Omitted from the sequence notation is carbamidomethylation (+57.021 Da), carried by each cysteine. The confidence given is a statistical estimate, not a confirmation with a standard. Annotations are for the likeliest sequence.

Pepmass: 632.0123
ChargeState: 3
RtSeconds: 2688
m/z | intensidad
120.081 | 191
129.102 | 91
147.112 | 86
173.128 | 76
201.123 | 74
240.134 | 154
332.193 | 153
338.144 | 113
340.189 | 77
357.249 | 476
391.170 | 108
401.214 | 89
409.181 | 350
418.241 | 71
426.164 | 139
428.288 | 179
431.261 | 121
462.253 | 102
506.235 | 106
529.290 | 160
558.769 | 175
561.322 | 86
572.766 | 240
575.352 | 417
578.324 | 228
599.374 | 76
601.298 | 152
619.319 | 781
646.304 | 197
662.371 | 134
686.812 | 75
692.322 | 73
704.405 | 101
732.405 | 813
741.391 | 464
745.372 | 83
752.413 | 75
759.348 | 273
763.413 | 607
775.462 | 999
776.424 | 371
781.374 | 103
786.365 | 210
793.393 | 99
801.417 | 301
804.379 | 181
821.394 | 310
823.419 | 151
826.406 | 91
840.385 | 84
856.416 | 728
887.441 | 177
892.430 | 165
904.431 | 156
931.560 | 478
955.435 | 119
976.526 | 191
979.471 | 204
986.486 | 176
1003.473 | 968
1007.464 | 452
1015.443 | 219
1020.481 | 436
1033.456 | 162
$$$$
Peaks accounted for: y1 = 147.112, y3 = 357.249, y4 = 428.288, y5 = 575.352, y7 = 775.462, y9 = 931.560, b3 = 338.144, b4 = 409.181, b5 = 506.235, b6 = 619.319, b7 = 732.405, b8 = 892.430, b10 = 1020.481, y1-H2O = 129.102, b4-H2O = 391.170, b6-H2O = 601.298, a7 = 704.405, internal AAP = 240.134, Imm-F = 120.081
Assignment: EHAAPLLCAGVTVFAPLK
Certainty: very high
Modified residues: only the fixed ones
Calculated mass: 1893.0182 Da
Explained intensity: 40%
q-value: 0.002
Protein: Enoyl reductase (ER) domain-containing protein (PPAR00522_LOCUS15430, A0A7S0VAU5)
Location: 225-242
Measured neutral mass: 1893.015 Da
Peptide ends: one end was not made by the enzyme
Order taken from the database: E1-A3, T12-V13, P16-L17

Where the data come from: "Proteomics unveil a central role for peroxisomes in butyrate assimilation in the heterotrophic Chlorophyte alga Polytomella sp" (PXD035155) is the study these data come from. Organism of origin: Polytomella sp. SAG 198.80. The protein sample was treated with trypsin for digestion. Data acquired on Q Exactive HF.